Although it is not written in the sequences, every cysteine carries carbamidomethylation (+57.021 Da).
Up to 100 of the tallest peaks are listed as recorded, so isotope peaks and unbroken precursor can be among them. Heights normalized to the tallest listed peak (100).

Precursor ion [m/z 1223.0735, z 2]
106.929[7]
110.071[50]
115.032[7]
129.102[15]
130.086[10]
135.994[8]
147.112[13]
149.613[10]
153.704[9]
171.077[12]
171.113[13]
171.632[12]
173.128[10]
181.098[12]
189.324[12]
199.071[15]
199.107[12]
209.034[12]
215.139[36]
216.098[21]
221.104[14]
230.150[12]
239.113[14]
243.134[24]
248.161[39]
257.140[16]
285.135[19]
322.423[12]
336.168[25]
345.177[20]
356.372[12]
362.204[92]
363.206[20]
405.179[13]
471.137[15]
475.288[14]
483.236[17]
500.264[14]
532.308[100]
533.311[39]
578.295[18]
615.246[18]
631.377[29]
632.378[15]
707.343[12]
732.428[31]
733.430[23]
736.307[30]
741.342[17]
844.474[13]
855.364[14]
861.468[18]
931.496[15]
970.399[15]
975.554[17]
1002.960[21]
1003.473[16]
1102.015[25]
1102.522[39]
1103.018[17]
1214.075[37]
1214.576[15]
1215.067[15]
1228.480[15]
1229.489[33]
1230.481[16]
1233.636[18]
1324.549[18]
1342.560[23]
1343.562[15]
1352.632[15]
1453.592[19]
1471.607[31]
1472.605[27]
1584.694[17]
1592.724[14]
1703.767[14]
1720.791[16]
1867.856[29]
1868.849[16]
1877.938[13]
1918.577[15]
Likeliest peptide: no reliable match

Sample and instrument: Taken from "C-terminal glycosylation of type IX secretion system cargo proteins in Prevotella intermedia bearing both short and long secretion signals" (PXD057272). The sample was obtained from Prevotella intermedia ATCC 25611 = DSM 20706. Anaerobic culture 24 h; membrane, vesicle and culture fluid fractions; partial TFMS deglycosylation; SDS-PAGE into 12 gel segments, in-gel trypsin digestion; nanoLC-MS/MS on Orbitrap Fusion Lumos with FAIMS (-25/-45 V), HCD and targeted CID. Conditions of this sample: strain: ATCC 25611; medium: brain-heart infusion and tryptic soy broth with hemin, vitamin K and cysteine; time: 24 h growth. The sample was digested using trypsin. Mass spectrometer used: Orbitrap Fusion Lumos.